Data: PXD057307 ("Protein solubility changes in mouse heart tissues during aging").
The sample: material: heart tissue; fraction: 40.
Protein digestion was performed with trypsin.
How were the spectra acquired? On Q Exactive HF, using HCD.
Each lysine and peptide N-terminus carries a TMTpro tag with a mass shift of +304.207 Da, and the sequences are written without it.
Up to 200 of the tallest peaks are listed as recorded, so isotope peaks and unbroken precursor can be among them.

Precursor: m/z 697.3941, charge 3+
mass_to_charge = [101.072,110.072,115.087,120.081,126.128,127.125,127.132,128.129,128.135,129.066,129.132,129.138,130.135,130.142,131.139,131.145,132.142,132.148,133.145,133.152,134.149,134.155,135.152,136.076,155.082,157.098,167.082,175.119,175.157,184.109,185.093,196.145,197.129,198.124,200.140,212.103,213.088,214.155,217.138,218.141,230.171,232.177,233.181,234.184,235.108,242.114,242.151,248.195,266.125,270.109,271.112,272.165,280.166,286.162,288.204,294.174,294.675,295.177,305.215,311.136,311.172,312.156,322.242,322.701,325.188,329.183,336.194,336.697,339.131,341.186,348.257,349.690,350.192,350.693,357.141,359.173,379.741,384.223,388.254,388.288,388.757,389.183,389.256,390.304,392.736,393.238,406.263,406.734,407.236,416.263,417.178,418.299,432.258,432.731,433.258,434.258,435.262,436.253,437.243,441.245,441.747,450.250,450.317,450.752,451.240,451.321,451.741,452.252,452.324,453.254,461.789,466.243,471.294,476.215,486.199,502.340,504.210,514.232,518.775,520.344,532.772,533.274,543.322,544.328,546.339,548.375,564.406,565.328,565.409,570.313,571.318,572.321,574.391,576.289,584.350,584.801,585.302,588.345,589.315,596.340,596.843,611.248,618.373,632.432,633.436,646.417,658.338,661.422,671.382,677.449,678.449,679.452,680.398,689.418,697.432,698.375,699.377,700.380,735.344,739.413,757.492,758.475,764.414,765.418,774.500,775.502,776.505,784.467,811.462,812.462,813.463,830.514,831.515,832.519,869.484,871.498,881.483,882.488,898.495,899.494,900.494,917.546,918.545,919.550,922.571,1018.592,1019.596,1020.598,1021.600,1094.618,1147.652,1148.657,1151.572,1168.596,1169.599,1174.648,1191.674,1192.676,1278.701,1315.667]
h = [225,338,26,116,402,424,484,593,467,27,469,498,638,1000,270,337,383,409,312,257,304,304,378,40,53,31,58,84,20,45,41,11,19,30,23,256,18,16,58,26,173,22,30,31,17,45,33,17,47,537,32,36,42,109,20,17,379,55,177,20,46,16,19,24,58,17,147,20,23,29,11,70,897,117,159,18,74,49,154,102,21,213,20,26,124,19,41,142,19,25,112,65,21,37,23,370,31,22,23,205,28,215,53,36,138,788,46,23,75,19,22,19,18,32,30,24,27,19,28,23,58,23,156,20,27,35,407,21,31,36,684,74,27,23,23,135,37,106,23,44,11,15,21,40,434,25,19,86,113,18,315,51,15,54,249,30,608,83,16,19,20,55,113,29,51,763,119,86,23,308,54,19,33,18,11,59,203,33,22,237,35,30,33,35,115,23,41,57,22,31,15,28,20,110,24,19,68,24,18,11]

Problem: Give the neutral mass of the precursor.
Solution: 2089.160 Da, which is the difference m/z − 1.00728 multiplied by 3.

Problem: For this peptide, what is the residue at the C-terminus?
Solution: Lysine, i.e. K.

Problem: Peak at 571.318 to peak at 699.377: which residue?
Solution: The peaks are 128.059 apart, matching glutamine (Q) with residue mass 128.059.

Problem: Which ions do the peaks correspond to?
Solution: 101.072 imm. Q | 110.072 imm. H | 120.081 imm. F | 126.128 tag reporter | 127.125 tag reporter | 127.132 tag reporter | 128.129 tag reporter | 128.135 tag reporter | 129.132 tag reporter | 129.138 tag reporter | 130.135 tag reporter | 130.142 tag reporter | 131.139 tag reporter | 131.145 tag reporter | 132.142 tag reporter | 132.148 tag reporter | 133.145 tag reporter | 133.152 tag reporter | 134.149 tag reporter | 134.155 tag reporter | 135.152 tag reporter | 155.082 int PG | 157.098 int SP-CO | 167.082 int SP-H2O | 184.109 int PN-CO | 185.093 int SP | 212.103 int PN | 214.155 int QI-CO | 242.114 int SPG | 242.151 int QI | 266.125 int HQ | 270.109 int PGD | 271.112 int PGD isotope | 286.162 b2++ | 305.215 tag ion | 311.172 int QIS-H2O | 325.188 int PNL | 329.183 int QIS | 341.186 b3-H2O++ | 350.192 b3++ | 350.693 b3++ isotope | 357.141 int SPGD | 359.173 int FPN | 379.741 y4-NH3++ | 388.254 y4++ | 388.757 y4++ isotope | 389.256 y4++ 2nd isotope | 406.263 a1 | 406.734 b4++ | 407.236 b4++ isotope | 417.178 int PGDF | 434.258 b1 | 435.262 b1 isotope | 441.245 b5-H2O++ | 441.747 b5-H2O++ isotope | 450.250 b5++ | 450.752 b5++ isotope | 451.321 y1 | 452.324 y1 isotope | 461.789 y5++ | 466.243 int HQIS | 514.232 int PGDFP | 518.775 b7-NH3++ | 543.322 a2 | 544.328 a2 isotope | 564.406 y2 | 565.409 y2 isotope | 571.318 b2 | 572.321 b2 isotope | 576.289 b8-NH3++ | 584.801 b8++ | 585.302 b8++ isotope | 596.340 y8++ | 596.843 y8++ isotope | 658.338 b9++ | 661.422 y3-NH3 | 671.382 a3 | 678.449 y3 | 679.452 y3 isotope | 699.377 b3 | 700.380 b3 isotope | 757.492 y4-H2O | 758.475 y4-NH3 | 775.502 y4 | 776.505 y4 isotope | 784.467 a4 | 812.462 b4 | 813.463 b4 isotope | 871.498 a5 | 881.483 b5-H2O | 882.488 b5-H2O isotope | 899.494 b5 | 900.494 b5 isotope | 922.571 y5 | 1019.596 y6-H2O | 1094.618 y7 | 1151.572 b8-NH3 | 1168.596 b8 | 1169.599 b8 isotope | 1174.648 y8-NH3 | 1191.674 y8 | 1192.676 y8 isotope | 1278.701 y9 | 1315.667 b9

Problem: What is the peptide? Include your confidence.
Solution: EHQISPGDFPNLK (confidence 99%)

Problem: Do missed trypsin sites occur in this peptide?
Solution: Missed sites: 0.

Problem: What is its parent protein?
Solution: EH domain-containing protein 3 (Ehd3, Q9QXY6), residues 345 to 357.